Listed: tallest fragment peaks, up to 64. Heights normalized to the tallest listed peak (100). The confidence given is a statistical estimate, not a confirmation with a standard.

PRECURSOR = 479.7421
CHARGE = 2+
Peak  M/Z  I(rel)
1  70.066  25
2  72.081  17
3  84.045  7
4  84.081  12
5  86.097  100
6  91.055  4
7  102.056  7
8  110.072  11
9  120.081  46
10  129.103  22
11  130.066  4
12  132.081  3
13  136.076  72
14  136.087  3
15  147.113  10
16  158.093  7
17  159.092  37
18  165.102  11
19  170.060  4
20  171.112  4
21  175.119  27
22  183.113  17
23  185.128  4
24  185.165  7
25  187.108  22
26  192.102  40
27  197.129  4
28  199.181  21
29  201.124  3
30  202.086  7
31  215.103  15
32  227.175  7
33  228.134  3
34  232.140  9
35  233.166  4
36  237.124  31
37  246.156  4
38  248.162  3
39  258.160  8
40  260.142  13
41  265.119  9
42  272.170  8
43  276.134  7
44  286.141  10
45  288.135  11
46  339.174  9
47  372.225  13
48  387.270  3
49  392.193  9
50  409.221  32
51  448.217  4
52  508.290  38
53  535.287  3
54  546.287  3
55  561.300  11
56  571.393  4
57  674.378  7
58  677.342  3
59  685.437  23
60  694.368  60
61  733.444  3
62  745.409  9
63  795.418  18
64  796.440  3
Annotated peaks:
- Imm-V, 72.081
- Imm-Y, 136.076
- y1-NH3+, 158.093
- Imm-W, 159.092
- y1+, 175.119
- a2+, 237.124
- y2+, 246.156
- b2+, 265.119
- y5-NH3++, 339.174
- y3-NH3+, 392.193
- y3+, 409.221
- y4+, 508.290
- y5-NH3+, 677.342
- y5+, 694.368
- y6+, 795.418
Putative peptide: YTWVYAR (99%)
PTMs: none
Share of listed intensity explained: 39%
Backbone bonds with an ion: 6 of 6
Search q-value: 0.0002
Observed mass: 957.470 Da
Residues whose order the peaks leave open: none

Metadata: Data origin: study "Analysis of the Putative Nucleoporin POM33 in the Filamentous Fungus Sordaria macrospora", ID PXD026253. The sample is from Sordaria macrospora. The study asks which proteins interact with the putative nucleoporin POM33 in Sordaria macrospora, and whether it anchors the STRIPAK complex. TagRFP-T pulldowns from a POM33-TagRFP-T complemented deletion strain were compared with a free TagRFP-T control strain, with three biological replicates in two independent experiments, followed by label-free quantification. Sample details: material: mycelium; medium: biomalt maize medium (BMM), liquid; time: 3 days growth; extract: anti-TagRFP-T pulldown, in-gel tryptic digest. Peptides were produced with trypsin as the protease. Mass spectrometer used: Q Exactive HF. Fragments with a clear isotope pattern were recalculated as singly charged ions.